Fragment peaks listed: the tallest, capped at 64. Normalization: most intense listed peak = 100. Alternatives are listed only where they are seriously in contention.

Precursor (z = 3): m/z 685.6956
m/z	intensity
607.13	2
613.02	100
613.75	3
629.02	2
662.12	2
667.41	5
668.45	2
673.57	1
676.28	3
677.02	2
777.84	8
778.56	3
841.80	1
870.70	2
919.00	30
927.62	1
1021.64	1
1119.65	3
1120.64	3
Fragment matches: y17^3+ at 613.02, b7-18 at 667.41, b7-18 iso1 at 668.45, y12-18^2+ at 677.02, y14^2+ at 777.84, y16^2+ at 870.70, y17^2+ at 919.00
Top hit: AFPGQPSIAHDSNIEGLK[Label:13C(6)15N(2)]R[Label:13C(6)15N(4)]
Assignment confidence: 0.90
Competing matches: n/a
Error: -0.7 ppm
Explained intensity: 86%
Backbone bonds with an ion: 3 of 18
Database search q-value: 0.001
Organism: Staphylococcus aureus
Precursor neutral mass: 2054.065 Da

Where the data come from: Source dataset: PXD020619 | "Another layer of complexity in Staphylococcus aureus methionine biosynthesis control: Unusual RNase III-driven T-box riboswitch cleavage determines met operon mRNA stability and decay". Organism: Staphylococcus aureus subsp. aureus str. Newman. The digest was prepared with trypsin. Fragments were measured at unit resolution, so match them within 0.5 m/z.